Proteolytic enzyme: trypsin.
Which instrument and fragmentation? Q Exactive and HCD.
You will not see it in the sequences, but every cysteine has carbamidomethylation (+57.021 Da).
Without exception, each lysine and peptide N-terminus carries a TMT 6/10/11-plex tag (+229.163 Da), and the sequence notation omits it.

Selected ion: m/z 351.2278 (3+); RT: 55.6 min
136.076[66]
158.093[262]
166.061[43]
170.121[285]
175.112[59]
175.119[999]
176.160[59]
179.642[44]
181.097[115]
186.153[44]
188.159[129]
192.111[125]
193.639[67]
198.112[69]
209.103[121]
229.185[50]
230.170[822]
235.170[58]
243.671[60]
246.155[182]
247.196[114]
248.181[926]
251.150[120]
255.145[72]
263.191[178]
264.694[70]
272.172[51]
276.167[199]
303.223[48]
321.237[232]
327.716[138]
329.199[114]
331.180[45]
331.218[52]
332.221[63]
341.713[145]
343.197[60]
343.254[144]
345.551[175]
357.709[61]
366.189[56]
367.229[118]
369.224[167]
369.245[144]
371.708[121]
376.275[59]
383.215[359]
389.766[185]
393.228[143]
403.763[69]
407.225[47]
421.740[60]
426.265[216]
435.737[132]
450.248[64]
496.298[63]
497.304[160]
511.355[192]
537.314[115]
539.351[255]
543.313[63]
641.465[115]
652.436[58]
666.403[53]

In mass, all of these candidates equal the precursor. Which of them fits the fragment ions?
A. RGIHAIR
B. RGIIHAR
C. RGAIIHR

Answer: B, RGIIHAR.

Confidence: 98%
Fragment annotation:
158.09	y1-NH3
175.12	y1
192.11	y3++
193.64	b1++
230.17	tag ion
246.16	y2
345.55	precursor-NH3+++
366.19	y3-NH3
383.22	y3
403.76	b5++
426.27	b2-NH3
496.30	y4
539.35	b3-NH3
652.44	b4-NH3
666.40	y6